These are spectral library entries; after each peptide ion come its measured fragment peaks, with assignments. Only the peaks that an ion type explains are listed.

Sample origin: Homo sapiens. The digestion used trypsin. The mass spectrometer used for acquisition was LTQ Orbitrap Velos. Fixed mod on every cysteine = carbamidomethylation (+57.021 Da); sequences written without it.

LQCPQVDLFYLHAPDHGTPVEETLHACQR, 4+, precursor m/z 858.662
242.150 909 b2
258.090 102 internal CP
289.096 77 internal QC
325.186 258 internal PQV
336.154 204 y5^2
385.155 79 b3-NH3
386.149 422 internal QCP
402.181 277 b3
414.212 78 internal YLH
421.184 72 internal HAPD
440.213 308 internal PQVD
463.210 112 y3
508.215 103 internal PDHGT
534.245 438 y4
553.299 85 internal PQVDL
670.318 115 y11^2
671.308 638 y5
784.387 197 y6
885.436 325 y7
923.934 219 y16^2
950.445 76 y17-H2O^2
1014.481 290 y8
1027.973 99 y18^2
1028.470 197 y18^2 iso1
1143.524 330 y9
1339.644 999 y11
1497.709 294 y13
1634.768 233 y14
1846.854 279 y16
Reliability: 99%